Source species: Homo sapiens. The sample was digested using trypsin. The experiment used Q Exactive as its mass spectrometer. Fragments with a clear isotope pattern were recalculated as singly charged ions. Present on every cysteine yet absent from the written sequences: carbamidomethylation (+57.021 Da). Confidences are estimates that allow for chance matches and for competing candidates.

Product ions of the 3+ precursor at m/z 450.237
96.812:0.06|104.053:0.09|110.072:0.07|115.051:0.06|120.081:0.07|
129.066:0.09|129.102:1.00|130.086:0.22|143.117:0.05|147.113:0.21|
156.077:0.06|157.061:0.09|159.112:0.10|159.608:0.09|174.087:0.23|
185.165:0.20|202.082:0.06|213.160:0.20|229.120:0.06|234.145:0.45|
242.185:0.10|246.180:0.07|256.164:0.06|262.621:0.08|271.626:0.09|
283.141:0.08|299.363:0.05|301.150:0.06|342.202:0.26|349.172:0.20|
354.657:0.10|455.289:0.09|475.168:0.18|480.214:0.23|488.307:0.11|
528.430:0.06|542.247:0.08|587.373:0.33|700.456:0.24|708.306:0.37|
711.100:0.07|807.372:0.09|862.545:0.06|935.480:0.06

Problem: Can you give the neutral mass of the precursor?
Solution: 1347.689 Da, obtained as 3 × (m/z − 1.00728).

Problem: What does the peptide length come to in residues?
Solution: 12 residues.

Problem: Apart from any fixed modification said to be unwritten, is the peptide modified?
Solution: Yes, the peptide is modified: deamidation on N10.

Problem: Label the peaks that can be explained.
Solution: 147.113 (y1 +K), 234.145 (y2 +S), 349.172 (y3 +N(+0.98)), 480.214 (y4 +M), 708.306 (y6 +PM), 354.657 (y6^2+), 807.372 (y7 +V), 202.082 (b2 +NS), 301.150 (b3 +V), 129.102 (y1-H2O), 130.086 (y1-NH3), 283.141 (b3-H2O), 174.087 (a2), 475.168 (internal PMMN(+0.98)), 104.053 (Imm-M)

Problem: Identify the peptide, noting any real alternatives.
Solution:
* NSVIKVPMMN(+0.98)SK | 99%

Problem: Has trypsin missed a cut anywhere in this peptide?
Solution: Missed cleavages: 1; C-terminal to K5.

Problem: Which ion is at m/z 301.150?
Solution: The m/z 301.150 peak is b3, meaning the first 3 residues (NSV), charge 1+.

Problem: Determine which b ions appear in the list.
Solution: b2 and b3.

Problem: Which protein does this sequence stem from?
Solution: Plasma protease C1 inhibitor (SERPING1, P05155), residues 317 to 328.